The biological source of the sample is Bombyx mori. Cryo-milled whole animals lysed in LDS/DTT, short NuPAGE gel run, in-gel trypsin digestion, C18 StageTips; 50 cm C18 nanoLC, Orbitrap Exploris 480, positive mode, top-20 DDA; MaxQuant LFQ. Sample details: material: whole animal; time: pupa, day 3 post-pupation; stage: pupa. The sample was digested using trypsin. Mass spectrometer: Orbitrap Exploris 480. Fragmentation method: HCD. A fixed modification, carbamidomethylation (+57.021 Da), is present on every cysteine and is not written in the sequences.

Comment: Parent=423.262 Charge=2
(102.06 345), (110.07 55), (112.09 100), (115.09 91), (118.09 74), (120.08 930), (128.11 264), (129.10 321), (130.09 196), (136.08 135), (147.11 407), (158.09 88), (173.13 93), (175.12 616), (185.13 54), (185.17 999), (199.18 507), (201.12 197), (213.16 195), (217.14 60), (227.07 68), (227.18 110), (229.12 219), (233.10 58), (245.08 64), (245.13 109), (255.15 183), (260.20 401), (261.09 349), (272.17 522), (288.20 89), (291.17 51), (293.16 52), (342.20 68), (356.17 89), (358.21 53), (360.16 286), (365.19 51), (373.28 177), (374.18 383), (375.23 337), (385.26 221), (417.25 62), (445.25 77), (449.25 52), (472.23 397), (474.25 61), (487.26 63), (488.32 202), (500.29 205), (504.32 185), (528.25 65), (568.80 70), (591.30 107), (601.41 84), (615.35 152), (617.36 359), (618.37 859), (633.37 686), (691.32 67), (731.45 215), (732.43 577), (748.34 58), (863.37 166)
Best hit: IVEMLIK
Confidence: 99%
Close rivals: none found
Modifications: none; Elemental formula: C39H72N8O10S; Monoisotopic mass: 844.5092 Da; Intensity explained: 38%; Backbone bonds with an ion: 6 of 6; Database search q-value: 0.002; From protein: Protein kinase domain-containing protein (101744627, A0A8R2ALT0); Observed mass: 844.509 Da; Order not fixed by the main ion series: none
Labelled peaks:
(102.06 345) "imm. E", (110.07 55) "n/a", (112.09 100) "n/a", (115.09 91) "n/a", (118.09 74) "n/a", (120.08 930) "n/a", (128.11 264) "n/a", (129.10 321) "y1-18", (130.09 196) "y1-17", (136.08 135) "n/a", (147.11 407) "y1", (158.09 88) "n/a", (173.13 93) "n/a", (175.12 616) "n/a", (185.13 54) "n/a", (185.17 999) "a2", (199.18 507) "n/a", (201.12 197) "n/a", (213.16 195) "b2", (217.14 60) "n/a", (227.07 68) "n/a", (227.18 110) "n/a", (229.12 219) "n/a", (233.10 58) "n/a", (245.08 64) "n/a", (245.13 109) "n/a", (255.15 183) "n/a", (260.20 401) "y2", (261.09 349) "n/a", (272.17 522) "n/a", (288.20 89) "n/a", (291.17 51) "n/a", (293.16 52) "n/a", (342.20 68) "b3", (356.17 89) "internal-EML-18", (358.21 53) "n/a", (360.16 286) "internal-VEM", (365.19 51) "n/a", (373.28 177) "y3", (374.18 383) "internal-EML", (375.23 337) "n/a", (385.26 221) "n/a", (417.25 62) "n/a", (445.25 77) "n/a", (449.25 52) "n/a", (472.23 397) "n/a", (474.25 61) "n/a", (487.26 63) "internal-EMLI", (488.32 202) "n/a", (500.29 205) "n/a", (504.32 185) "y4", (528.25 65) "n/a", (568.80 70) "n/a", (591.30 107) "n/a", (601.41 84) "n/a", (615.35 152) "y5-18", (617.36 359) "n/a", (618.37 859) "n/a", (633.37 686) "y5", (691.32 67) "n/a", (731.45 215) "n/a", (732.43 577) "y6", (748.34 58) "n/a", (863.37 166) "n/a"